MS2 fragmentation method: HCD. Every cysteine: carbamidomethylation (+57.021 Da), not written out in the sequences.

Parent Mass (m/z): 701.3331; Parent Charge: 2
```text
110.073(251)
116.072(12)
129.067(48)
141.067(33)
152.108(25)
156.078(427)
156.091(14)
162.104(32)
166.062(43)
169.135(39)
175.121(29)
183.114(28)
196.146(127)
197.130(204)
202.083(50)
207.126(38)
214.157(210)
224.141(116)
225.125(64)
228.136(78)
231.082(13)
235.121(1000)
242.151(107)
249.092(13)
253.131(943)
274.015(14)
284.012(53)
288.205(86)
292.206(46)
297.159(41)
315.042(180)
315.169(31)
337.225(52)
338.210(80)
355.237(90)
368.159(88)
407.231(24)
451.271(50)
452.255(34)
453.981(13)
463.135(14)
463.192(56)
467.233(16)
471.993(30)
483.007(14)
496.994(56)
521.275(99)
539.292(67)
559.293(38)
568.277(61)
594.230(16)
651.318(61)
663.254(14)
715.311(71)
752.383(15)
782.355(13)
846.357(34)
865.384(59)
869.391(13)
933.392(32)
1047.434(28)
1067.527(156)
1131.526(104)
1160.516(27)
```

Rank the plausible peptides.
QLLNSMM(ox)TVDPH
ID confidence: high, 95%

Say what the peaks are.
imm(H) = 110.073; y1+ = 156.078; internal NS = 202.083; a2+ = 214.157; b2-H2O+ = 224.141; b2-NH3+ = 225.125; internal LN = 228.136; internal M(ox)T-H2O = 231.082; y2-H2O+ = 235.121; b2+ = 242.151; internal M(ox)T = 249.092; y2+ = 253.131; internal LNS-H2O = 297.159; internal LNS = 315.169; b3-H2O+ = 337.225; b3-NH3+ = 338.210; b3+ = 355.237; y3+ = 368.159; b4-H2O+ = 451.271; b4-NH3+ = 452.255; internal M(ox)TVD = 463.192; y4+ = 467.233; b5-NH3+ = 539.292; y5+ = 568.277; y6-CH4SO+ = 651.318; y6+ = 715.311; y7-CH4SO+ = 782.355; y7+ = 846.357; y8-CH4SO+ = 869.391; y8+ = 933.392; y9+ = 1047.434; b10-H2O+ = 1131.526; y10+ = 1160.516

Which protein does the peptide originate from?
Serine/threonine-protein kinase 16 (STK16, O75716), residues 267 to 278.

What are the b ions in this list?
b2 and b3.